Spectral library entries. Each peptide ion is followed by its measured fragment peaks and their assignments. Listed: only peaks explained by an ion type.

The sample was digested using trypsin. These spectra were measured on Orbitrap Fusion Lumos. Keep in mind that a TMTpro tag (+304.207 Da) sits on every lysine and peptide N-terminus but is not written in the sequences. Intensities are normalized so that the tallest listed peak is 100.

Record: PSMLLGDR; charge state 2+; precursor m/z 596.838
```
m/z:305.215; intensity:49; assignment:whole tag
m/z:330.140; intensity:27; assignment:y3-NH3
m/z:347.165; intensity:20; assignment:y3
m/z:443.221; intensity:11; assignment:y4-NH3
m/z:460.250; intensity:25; assignment:y4
m/z:489.300; intensity:26; assignment:b2
m/z:573.333; intensity:24; assignment:y5
m/z:587.832; intensity:18; assignment:precursor-H2O++
m/z:592.344; intensity:14; assignment:a3
m/z:620.340; intensity:100; assignment:b3
m/z:704.377; intensity:11; assignment:y6
m/z:705.426; intensity:14; assignment:a4
m/z:733.423; intensity:76; assignment:b4
m/z:791.409; intensity:18; assignment:y7
m/z:846.509; intensity:34; assignment:b5
m/z:1018.552; intensity:38; assignment:b7
```
P(correct): 99%

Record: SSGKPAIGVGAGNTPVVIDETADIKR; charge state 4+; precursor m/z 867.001
```
m/z:296.196; intensity:8; assignment:internal PVV
m/z:305.213; intensity:19; assignment:whole tag
m/z:360.756; intensity:53; assignment:y3++
m/z:392.246; intensity:20; assignment:b1
m/z:484.804; intensity:83; assignment:b4++
m/z:504.312; intensity:12; assignment:y6++
m/z:568.843; intensity:98; assignment:b6++
m/z:625.391; intensity:100; assignment:b7++
m/z:653.902; intensity:68; assignment:b8++
m/z:682.886; intensity:15; assignment:y9++
m/z:703.434; intensity:71; assignment:b9++
m/z:720.501; intensity:24; assignment:y3
m/z:731.947; intensity:34; assignment:b10++
m/z:767.463; intensity:46; assignment:b11++
m/z:795.977; intensity:18; assignment:b12++
m/z:830.481; intensity:82; assignment:y12++
m/z:852.992; intensity:25; assignment:b13++
m/z:903.520; intensity:61; assignment:b14++
m/z:906.570; intensity:10; assignment:y5
m/z:966.537; intensity:31; assignment:y15++
m/z:968.605; intensity:18; assignment:b4
m/z:1001.583; intensity:22; assignment:b16++
m/z:1007.616; intensity:19; assignment:y6
m/z:1030.567; intensity:42; assignment:y17++
m/z:1249.204; intensity:13; assignment:y22++
m/z:1251.685; intensity:28; assignment:y8
m/z:1364.772; intensity:35; assignment:y9
m/z:1463.836; intensity:18; assignment:y10
m/z:1659.956; intensity:46; assignment:y12
```
P(correct): 99%

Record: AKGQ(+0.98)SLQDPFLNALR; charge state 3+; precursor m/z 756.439
```
m/z:175.119; intensity:8; assignment:y1
m/z:245.128; intensity:2; assignment:internal PF
m/z:271.176; intensity:2; assignment:y2-NH3
m/z:299.171; intensity:2; assignment:internal LNA
m/z:305.214; intensity:4; assignment:whole tag
m/z:348.257; intensity:2; assignment:a1
m/z:359.240; intensity:2; assignment:y3
m/z:376.251; intensity:6; assignment:b1
m/z:404.780; intensity:2; assignment:b2++
m/z:456.256; intensity:2; assignment:y4-NH3
m/z:472.255; intensity:2; assignment:internal PFLN
m/z:473.285; intensity:3; assignment:y4
m/z:497.812; intensity:7; assignment:b4++
m/z:541.328; intensity:7; assignment:b5++
m/z:543.293; intensity:2; assignment:internal PFLNA
m/z:586.368; intensity:3; assignment:y5
m/z:597.869; intensity:5; assignment:b6++
m/z:661.898; intensity:5; assignment:b7++
m/z:719.412; intensity:37; assignment:b8++
m/z:750.768; intensity:5; assignment:precursor-NH3+++
m/z:767.940; intensity:2; assignment:b9++
m/z:813.462; intensity:4; assignment:y7-NH3
m/z:830.487; intensity:100; assignment:y7
m/z:841.474; intensity:5; assignment:b10++
m/z:945.515; intensity:4; assignment:y8
m/z:946.524; intensity:4; assignment:y14++
m/z:982.049; intensity:1; assignment:b13-NH3++
m/z:982.550; intensity:3; assignment:b13-NH3++ M+1
m/z:1186.659; intensity:2; assignment:y10
m/z:1187.657; intensity:2; assignment:y10 M+1
m/z:1273.690; intensity:5; assignment:y11
m/z:1459.754; intensity:3; assignment:y13
m/z:1460.754; intensity:4; assignment:y13 M+1
```
P(correct): 95%